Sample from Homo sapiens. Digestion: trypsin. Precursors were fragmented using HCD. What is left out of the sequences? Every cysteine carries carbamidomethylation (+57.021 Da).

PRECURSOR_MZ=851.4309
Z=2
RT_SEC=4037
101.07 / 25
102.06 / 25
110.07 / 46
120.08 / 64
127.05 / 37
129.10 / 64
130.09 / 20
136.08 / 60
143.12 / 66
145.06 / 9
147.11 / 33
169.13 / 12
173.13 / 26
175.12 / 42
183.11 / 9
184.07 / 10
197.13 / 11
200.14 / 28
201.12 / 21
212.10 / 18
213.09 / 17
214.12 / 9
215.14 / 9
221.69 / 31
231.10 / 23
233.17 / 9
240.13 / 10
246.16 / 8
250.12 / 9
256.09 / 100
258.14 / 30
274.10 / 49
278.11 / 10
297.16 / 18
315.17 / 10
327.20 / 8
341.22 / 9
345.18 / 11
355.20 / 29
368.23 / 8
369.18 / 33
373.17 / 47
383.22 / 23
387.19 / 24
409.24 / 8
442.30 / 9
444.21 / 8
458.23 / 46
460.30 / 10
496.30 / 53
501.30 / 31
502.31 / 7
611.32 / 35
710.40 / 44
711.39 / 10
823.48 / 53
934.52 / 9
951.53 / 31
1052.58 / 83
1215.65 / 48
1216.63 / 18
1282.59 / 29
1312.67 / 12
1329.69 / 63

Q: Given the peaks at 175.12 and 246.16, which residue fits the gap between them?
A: A gap of 71.04 fits alanine (A), residue mass 71.04.

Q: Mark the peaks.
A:
mz,ion
175.12,y(1) +R
246.16,y(2) +A
383.22,y(3) +H
496.30,y(4) +L
611.32,y(5) +D
710.40,y(6) +V
823.48,y(7) +L
951.53,y(8) +Q
1052.58,y(9) +T
1215.65,y(10) +Y
1329.69,y(11) +N
145.06,b(1) +(+43.01)-T
274.10,b(2) +E
373.17,b(3) +V
934.52,y(8)-NH3
1312.67,y(11)-NH3
256.09,b(2)-H2O
345.18,a(3)
214.12,int(VN)
341.22,int(QLV)
101.07,immonium Q
102.06,immonium E
110.07,immonium H
136.08,immonium Y

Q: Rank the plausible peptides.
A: (+43.01)-TEVNYTQLVDLHAR
Estimated probability: 99%

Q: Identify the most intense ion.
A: m/z 256.09 is assigned as b(2)-H2O, that is, the first 2 residues (TE), charge 1+ after loss of water.

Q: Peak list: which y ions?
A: y1, y2, y3, y4, y5, y6, y7, y8, y9, y10 and y11.

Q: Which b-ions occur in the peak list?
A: b1, b2 and b3.

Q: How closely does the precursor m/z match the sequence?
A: Theory gives m/z 851.4314; the error is then -0.6 ppm.